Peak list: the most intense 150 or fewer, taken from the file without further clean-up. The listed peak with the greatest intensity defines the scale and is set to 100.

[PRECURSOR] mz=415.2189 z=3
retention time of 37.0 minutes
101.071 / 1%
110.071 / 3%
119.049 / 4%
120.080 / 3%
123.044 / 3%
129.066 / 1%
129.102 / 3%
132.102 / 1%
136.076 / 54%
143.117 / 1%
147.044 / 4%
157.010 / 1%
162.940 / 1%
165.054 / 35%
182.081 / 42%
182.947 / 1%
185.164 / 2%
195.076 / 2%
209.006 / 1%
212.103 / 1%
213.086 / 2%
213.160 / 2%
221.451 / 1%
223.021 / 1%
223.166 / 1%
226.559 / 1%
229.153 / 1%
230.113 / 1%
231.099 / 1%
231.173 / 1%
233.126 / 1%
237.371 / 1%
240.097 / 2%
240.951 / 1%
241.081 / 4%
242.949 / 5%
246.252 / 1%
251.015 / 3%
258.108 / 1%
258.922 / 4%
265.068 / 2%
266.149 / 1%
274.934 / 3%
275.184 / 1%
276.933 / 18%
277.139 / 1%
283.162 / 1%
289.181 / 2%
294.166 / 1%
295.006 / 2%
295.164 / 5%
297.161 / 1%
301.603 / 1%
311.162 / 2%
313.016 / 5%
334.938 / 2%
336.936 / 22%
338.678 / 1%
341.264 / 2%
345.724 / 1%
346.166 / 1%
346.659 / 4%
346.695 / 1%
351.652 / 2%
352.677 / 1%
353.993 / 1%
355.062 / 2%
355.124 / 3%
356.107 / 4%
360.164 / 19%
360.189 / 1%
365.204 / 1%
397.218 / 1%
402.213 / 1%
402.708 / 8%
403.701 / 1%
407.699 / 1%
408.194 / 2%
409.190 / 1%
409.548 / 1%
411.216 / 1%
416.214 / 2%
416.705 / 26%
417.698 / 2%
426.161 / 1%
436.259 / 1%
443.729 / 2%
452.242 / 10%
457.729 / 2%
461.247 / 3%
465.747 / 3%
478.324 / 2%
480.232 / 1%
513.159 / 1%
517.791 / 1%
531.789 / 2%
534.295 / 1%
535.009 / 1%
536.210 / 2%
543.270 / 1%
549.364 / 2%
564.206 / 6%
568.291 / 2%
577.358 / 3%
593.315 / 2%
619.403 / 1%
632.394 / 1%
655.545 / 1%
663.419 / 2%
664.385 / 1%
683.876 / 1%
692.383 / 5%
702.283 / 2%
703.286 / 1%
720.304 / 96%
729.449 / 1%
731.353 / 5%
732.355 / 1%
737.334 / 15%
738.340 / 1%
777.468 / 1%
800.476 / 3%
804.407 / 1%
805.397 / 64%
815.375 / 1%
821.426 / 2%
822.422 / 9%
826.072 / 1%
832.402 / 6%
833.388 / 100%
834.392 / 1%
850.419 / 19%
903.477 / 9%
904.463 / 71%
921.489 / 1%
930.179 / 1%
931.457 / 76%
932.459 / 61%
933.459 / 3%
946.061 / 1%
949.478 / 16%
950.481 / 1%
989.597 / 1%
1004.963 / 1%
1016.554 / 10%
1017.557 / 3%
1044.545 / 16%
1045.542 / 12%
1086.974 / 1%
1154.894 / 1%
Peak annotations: y1 at 182.081, y2 at 295.164, y5 at 663.419, y6 at 800.476, y7++ at 436.259, b2 at 258.108, b6 at 737.334, b7 at 850.419, b8 at 949.478, b9++ at 531.789, b2-H2O at 240.097, b2-NH3 at 241.081, b3-H2O at 355.124, b3-NH3 at 356.107, b4-H2O at 426.161, b5-NH3 at 564.206, b6-NH3 at 720.304, b6-H2O++ at 360.164, b7-H2O at 832.402, b7-NH3 at 833.388, b9-H2O at 1044.545, a1 at 101.071, a2 at 230.113, a7 at 822.422, a8 at 921.489, precursor-NH3+++ at 409.548, int IV-CO at 185.164, int IV at 213.160, int HR at 294.166, int AHR at 365.204, int DAHR at 480.232, immonium H at 110.071, immonium Y at 136.076, b6 isotope at 738.340, b7-NH3 isotope at 834.392, b8 isotope at 950.481, b9-H2O isotope at 1045.542
First choice: QEDAHRIVLY [0.99]
Modified residues: none | Theoretical neutral mass: 1242.6357 Da | Precursor error: -0.7 ppm | Matched intensity: 44% | Backbone bonds with an ion: 8 of 9 | Protein: Patatin-like phospholipase domain-containing protein 6 (PNPLA6, Q8IY17) | Position in protein: 845-854 | Organism: Homo sapiens | Neutral mass: 1242.635 Da | Order not fixed by the main ion series: Q1-E2

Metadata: The sample comes from Homo sapiens. Conditions of this sample: strain: C8166; material: T cell line cells; treatment: HIV-1 IIIB infection; extract: HLA class I-bound peptides (W6/32 immunoprecipitation). No protease was used to prepare these peptides. The measurements were made on Orbitrap Fusion Lumos.